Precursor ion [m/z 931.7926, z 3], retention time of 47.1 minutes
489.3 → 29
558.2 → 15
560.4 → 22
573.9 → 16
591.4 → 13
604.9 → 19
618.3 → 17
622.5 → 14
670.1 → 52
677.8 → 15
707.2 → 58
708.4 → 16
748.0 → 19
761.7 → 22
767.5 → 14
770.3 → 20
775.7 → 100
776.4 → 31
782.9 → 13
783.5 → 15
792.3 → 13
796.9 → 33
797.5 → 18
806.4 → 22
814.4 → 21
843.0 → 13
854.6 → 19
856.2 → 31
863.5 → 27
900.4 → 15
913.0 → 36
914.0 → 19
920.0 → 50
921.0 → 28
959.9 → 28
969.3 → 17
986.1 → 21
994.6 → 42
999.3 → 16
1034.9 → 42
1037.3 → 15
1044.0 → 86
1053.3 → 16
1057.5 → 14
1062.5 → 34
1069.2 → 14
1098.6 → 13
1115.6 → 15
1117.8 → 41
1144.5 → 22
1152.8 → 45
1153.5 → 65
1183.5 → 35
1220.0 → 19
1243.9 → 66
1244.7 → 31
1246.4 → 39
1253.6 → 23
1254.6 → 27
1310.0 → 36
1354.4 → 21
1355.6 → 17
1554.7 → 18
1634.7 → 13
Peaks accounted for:
y3: 489.3
y4: 560.4
y5: 707.2
y10: 1253.6
y11: 1354.4
y11(2+): 677.8
y13(2+): 775.7
y17(2+): 969.3
y18(2+): 1062.5
b6: 670.1
b7: 856.2
b9: 1057.5
b11(2+): 622.5
b16(2+): 863.5
b18(2+): 994.6
b19(2+): 1044.0
b20(2+): 1117.8
b21(2+): 1153.5
b22(2+): 1246.4
b23(2+): 1310.0
b14-18(2+): 761.7
b15-18(2+): 797.5
b19-18(2+): 1034.9
y6 or b15(2+): 806.4
y5 iso1: 708.4
y11 iso1: 1355.6
Assignment: LRDDAVWSNGEPVTANDFVFAWQR (confidence 99%)
Molecular formula: C126H181N35O38 | Monoisotopic mass: 2792.3307 Da | Intensity explained: 51% | Source protein: Peptide/nickel transport system substrate-binding protein/oligopeptide transport system substrate-binding protein (C8U37_10839, A0A2T5IKX0) | Organism: Trichococcus patagoniensis | Precursor neutral mass: 2792.356 Da | Residues the ladder does not order: L1-V6, S8-N9, G10-E11, P12-V13, A15-N16, D17-F18

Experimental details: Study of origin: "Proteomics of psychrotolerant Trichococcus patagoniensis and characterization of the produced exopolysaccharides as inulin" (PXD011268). The sample analysed here came from Trichococcus patagoniensis. Experimental condition: strain: DSM 18806T; material: cells; treatment: growth at 0 °C; extract: French press lysate, in-gel tryptic digest; fraction: gel slice b. Protein cleavage by trypsin. The instrument was LTQ Orbitrap, and the fragmentation method was CID. MS2 resolution: low (0.5 m/z tolerance).